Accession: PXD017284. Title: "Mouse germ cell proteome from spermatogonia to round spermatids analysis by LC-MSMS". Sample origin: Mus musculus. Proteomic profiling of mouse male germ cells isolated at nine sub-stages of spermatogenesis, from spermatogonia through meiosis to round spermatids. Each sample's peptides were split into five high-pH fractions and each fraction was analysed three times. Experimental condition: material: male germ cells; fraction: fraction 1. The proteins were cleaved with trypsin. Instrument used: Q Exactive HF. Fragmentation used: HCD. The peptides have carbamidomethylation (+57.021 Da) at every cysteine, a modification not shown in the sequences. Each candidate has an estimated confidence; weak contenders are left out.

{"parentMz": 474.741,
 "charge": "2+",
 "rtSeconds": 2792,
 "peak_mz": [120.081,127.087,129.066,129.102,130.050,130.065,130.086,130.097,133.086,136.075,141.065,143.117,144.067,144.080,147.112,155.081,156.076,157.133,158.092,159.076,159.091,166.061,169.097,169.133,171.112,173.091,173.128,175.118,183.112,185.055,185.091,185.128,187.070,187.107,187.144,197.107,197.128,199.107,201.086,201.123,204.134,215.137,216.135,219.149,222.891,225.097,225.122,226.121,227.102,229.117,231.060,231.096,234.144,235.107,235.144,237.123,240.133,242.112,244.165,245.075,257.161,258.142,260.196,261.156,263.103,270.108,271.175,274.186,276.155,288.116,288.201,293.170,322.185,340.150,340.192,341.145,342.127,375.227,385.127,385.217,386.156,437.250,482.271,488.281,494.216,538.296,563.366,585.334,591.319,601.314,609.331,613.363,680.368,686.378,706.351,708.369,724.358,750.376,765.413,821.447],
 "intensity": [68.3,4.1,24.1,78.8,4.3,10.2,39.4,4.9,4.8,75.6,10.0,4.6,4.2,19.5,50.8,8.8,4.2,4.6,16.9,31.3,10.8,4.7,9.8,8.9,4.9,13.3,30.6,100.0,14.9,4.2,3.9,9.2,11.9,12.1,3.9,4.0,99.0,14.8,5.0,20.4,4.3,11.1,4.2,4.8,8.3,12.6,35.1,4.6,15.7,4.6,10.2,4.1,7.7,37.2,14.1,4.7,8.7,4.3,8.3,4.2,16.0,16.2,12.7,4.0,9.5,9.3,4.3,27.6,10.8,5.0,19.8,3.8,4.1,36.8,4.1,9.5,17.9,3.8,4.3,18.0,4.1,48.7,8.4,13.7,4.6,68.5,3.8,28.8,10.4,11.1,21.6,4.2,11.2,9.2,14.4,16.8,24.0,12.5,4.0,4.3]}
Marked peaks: 175.118 is y1, 274.186 is y2, 437.250 is y3, 538.296 is y4, 609.331 is y5, 724.358 is y6, 225.122 is b2, 340.150 is b3, 158.092 is y1-NH3, 257.161 is y2-NH3, 591.319 is y5-H2O, 706.351 is y6-H2O, 494.216 is b5-H2O, 197.128 is a2, 270.108 is internal DAT-H2O, 288.116 is internal DAT, 136.075 is immonium Y
Sequence: [Gln->pyro-Glu]-QIDATYVR (prob. 99%)
Chemical formula: C42H65N11O14
Share of listed intensity explained: 38%
Bond coverage: 6 of 7
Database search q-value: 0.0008
Source protein: Protein phosphatase 1 regulatory subunit 7 (Ppp1r7, Q3UM45)